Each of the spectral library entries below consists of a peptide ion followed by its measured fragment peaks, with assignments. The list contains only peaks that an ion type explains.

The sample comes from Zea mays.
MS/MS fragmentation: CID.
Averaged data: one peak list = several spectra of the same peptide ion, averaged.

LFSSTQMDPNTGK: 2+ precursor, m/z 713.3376
m/z 516.269, Int. 100 y5
m/z 1165.499, Int. 96 y11
m/z 762.331, Int. 82 y7
m/z 631.297, Int. 64 y6
m/z 890.390, Int. 58 y8
m/z 991.425, Int. 53 y9
m/z 1078.476, Int. 42 y10
m/z 261.156, Int. 39 b2
m/z 704.321, Int. 38 precursor-H2O++
m/z 518.256, Int. 32 b5-H2O
m/z 233.162, Int. 27 a2
m/z 656.789, Int. 26 y12++
m/z 417.208, Int. 22 b4-H2O
m/z 664.316, Int. 21 b6
m/z 574.252, Int. 21 y11-H2O++
m/z 892.390, Int. 20 b8-H2O
m/z 583.758, Int. 18 y11++ iso1
m/z 583.254, Int. 18 y11++
m/z 348.185, Int. 17 b3
m/z 795.360, Int. 17 b7
m/z 647.779, Int. 15 y12-H2O++
m/z 499.243, Int. 9 y5-NH3
m/z 496.220, Int. 8 y9++
Match confidence: 99%

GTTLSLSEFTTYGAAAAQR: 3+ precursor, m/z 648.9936
m/z 644.338, Int. 100 y7
m/z 807.398, Int. 42 y8
m/z 516.279, Int. 27 y5
m/z 445.244, Int. 27 y4
m/z 587.317, Int. 23 y6
m/z 908.446, Int. 23 y9
m/z 1009.497, Int. 15 y10
m/z 374.207, Int. 14 y3
m/z 555.309, Int. 10 b6-H2O
m/z 936.466, Int. 6 b9
m/z 789.383, Int. 6 b8
Match confidence: 99%